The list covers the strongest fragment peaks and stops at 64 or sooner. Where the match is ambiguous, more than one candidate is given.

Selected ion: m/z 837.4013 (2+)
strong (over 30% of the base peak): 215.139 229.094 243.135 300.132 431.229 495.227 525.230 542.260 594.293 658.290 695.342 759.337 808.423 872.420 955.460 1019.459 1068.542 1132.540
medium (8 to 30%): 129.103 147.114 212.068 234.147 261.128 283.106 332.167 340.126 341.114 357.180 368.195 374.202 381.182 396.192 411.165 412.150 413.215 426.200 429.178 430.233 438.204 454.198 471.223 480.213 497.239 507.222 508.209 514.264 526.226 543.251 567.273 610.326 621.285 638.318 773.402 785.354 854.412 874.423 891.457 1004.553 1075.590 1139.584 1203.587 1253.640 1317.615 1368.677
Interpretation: LENNALM[Oxidation]LTYGGM[Oxidation]SK
Match confidence: very strong, 99%
Modifications: oxidation on M7 and oxidation on M13; Chemical formula: C70H116N18O25S2; Theoretical neutral mass: 1672.7800 Da; Error: +4.8 ppm; Matched intensity: 79%; Organism: Saccharomyces cerevisiae
Explained peaks: {"y1-H2O+": 129.103, "y1+": 147.114, "a2+": 215.139, "internal NN": 229.094, "y2+": 234.147, "b2+": 243.135, "internal LM[Oxidation]": 261.128, "internal NNA": 300.132, "internal ALM[Oxidation]": 332.167, "b3+": 357.180, "y3+": 381.182, "internal NNAL": 413.215, "internal ENNA": 429.178, "y5-CH4SO+": 431.229, "y4+": 438.204, "b4-NH3+": 454.198, "b4+": 471.223, "y5+": 495.227, "a5+": 514.264, "b5-NH3+": 525.230, "b5+": 542.260, "y6-CH4SO+": 594.293, "b6-NH3+": 638.318, "y6+": 658.290, "y7-CH4SO+": 695.342, "y7+": 759.337, "b7-NH3+": 785.354, "y8-CH4SO+": 808.423, "y8-H2O+": 854.412, "y8+": 872.420, "y9-CH4SO+": 955.460, "y9+": 1019.459, "y10-CH4SO+": 1068.542, "y10+": 1132.540, "y11-CH4SO+": 1139.584, "y11+": 1203.587, "y12+": 1317.615}

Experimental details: The biological source of the sample is Saccharomyces cerevisiae. Sample details: material: mitochondria; genotype: fmp40 deletion; method: Orbitrap Exploris 480, DDA positive mode. Proteins were digested with trypsin. Fragmented using HCD.